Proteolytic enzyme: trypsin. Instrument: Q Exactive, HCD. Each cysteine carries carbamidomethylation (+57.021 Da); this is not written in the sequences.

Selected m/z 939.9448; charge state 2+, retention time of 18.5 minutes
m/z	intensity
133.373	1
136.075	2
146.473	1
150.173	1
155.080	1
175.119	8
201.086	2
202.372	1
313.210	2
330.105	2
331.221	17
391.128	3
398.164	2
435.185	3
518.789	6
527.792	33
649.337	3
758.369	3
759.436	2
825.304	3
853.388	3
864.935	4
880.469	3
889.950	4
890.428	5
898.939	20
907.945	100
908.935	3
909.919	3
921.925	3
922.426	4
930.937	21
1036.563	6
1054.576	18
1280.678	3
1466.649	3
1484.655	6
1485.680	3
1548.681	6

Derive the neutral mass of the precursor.
The neutral mass is 1877.875 Da, from (m/z − 1.00728) × 2.

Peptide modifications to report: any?
Yes, the following: oxidation on M5.

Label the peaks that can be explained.
imm Y 136.075, y1 175.119, b2 201.086, y2-H2O 313.210, y2 331.221, internal M(ox)GAD 391.128, b4 435.185, y9-H2O²⁺ 518.789, y9²⁺ 527.792, y12²⁺ 649.337, y14²⁺ 758.369, y6 759.436, b8 825.304, p-CH4SO²⁺ 907.945, p-H2O²⁺ 930.937, y9-H2O 1036.563, y9 1054.576, b15-CH4SO 1484.655, b15 1548.681

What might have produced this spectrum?
EAYAM(ox)GADHGTLISDRR 0.99

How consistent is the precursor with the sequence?
Theory gives m/z 939.9418; the error is then +3.2 ppm.